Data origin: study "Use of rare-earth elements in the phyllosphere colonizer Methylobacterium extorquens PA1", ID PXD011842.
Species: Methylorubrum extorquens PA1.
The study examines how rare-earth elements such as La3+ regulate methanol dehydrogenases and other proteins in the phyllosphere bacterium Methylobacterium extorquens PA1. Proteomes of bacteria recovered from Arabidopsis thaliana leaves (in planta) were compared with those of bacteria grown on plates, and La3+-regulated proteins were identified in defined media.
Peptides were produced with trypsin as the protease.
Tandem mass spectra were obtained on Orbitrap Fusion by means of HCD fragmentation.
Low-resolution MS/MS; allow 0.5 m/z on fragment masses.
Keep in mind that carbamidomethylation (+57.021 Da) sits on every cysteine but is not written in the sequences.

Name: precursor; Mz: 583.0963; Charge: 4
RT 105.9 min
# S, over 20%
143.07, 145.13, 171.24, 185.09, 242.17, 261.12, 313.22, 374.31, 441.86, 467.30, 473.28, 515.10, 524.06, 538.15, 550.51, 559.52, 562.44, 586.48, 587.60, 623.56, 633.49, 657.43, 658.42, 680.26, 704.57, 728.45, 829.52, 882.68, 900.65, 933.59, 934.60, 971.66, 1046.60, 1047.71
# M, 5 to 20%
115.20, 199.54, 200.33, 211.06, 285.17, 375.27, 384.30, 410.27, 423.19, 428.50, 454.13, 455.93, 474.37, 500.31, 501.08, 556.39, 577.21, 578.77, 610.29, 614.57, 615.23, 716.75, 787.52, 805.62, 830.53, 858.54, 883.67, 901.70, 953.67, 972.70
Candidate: ATLHPLATAGLAAGLAATAALVLGGK
How sure: 99%
Mods: none
Precursor mass error: +1.4 ppm
Bond coverage: 17 of 25
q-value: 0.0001
Residues whose order the peaks leave open: A1-H4, P5-L6, A9-G10, A13-G14, G24-K26
Matched peaks: 933.59: b10, 657.43: y7, 829.52: y9, 623.56: b14²⁺, 934.60: b10 M+1, 524.06: b11²⁺, 586.48: y6, 900.65: y10, 473.28: y5, 559.52: b12²⁺, 728.45: y8, 374.31: y4, 971.66: y11, 145.13: a2, 467.30: b10²⁺, 261.12: y3, 633.49: b6, 680.26: b15²⁺, 587.60: y6 M+1, 658.42: y7 M+1, 882.68: y10-H2O, 1046.60: b11, 704.57: b7, 901.70: y10 M+1, 830.53: y9 M+1, 787.52: b8-H2O, 953.67: y11-H2O, 805.62: b8, 423.19: b4, 972.70: y11 M+1, 578.77: precursor-H2O⁴⁺, 858.54: b9-H2O, 883.67: y10-H2O M+1, 474.37: y5 M+1, 614.57: b14-H2O²⁺